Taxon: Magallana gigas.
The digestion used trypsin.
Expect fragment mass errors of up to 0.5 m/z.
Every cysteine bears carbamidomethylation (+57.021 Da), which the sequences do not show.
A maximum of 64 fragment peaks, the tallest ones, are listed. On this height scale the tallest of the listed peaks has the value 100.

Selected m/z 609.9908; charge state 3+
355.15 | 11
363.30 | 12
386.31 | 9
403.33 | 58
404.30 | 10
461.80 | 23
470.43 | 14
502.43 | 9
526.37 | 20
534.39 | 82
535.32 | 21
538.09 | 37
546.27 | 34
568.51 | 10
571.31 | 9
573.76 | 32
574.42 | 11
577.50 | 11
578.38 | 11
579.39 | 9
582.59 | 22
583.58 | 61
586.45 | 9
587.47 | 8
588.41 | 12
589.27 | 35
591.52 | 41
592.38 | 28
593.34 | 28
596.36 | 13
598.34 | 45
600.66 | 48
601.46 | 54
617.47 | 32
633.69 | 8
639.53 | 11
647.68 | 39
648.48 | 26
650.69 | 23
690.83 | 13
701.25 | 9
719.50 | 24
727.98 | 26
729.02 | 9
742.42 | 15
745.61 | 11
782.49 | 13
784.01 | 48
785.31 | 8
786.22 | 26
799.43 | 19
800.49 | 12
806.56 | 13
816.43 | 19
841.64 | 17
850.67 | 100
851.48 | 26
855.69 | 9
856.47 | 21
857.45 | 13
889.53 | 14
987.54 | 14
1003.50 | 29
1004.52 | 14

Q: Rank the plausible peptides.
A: KEDRPPTDEIIPVYR [almost certain, 99%]

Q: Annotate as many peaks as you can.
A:
- 534.39: y4+
- 889.53: y7+
- 650.69: y11++
- 786.22: y13++
- 850.67: y14++
- 470.43: b8++
- 591.52: b10++
- 742.42: y6-H2O+
- 355.15: b3-H2O+
- 647.68: b11++ or y5+
- 535.32: y4+ isotope

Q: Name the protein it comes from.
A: Golgi resident protein GCP60 (A0A8W8HQQ9), residues 511 to 525 (shared; other genes: 2).